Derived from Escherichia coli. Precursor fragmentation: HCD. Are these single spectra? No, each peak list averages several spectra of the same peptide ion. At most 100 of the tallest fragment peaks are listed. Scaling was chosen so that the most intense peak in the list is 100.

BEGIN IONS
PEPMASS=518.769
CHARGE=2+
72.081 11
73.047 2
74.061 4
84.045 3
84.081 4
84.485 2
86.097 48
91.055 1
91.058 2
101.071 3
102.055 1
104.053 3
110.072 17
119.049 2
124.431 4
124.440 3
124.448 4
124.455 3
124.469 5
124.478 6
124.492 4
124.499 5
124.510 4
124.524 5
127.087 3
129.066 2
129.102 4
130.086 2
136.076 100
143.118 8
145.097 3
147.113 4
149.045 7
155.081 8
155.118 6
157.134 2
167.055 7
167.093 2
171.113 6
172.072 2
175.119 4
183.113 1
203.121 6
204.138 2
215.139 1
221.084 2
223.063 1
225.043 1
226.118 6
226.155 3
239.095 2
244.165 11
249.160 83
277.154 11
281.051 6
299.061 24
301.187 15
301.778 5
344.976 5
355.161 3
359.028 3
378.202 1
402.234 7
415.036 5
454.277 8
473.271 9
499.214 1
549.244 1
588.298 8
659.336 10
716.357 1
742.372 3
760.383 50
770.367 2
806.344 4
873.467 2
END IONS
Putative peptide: YITADATGPK
ID confidence: high, 99%
Elemental formula: C46H73N11O16 | Backbone bonds with an ion: 9 of 9 | Protein: Chaperone protein DnaK (dnaK, P0A6Y8) | Protein positions: 285-294 | Organism: Escherichia coli | Order taken from the database: none
Marked peaks:
m/z 136.076: immonium Y
m/z 249.160: a2
m/z 760.383: y8
m/z 86.097: immonium L/I
m/z 301.187: y3
m/z 277.154: b2
m/z 244.165: y2
m/z 659.336: y7
m/z 473.271: y5
m/z 588.298: y6
m/z 155.081: internal GP
m/z 402.234: y4
m/z 147.113: y1
m/z 129.102: y1-H2O
m/z 74.061: immonium T
m/z 84.081: immonium K-NH3
m/z 127.087: internal GP-CO
m/z 226.155: y2-H2O
m/z 742.372: y8-H2O
m/z 873.467: y9
m/z 130.086: y1-NH3
m/z 215.139: internal IT
m/z 378.202: b3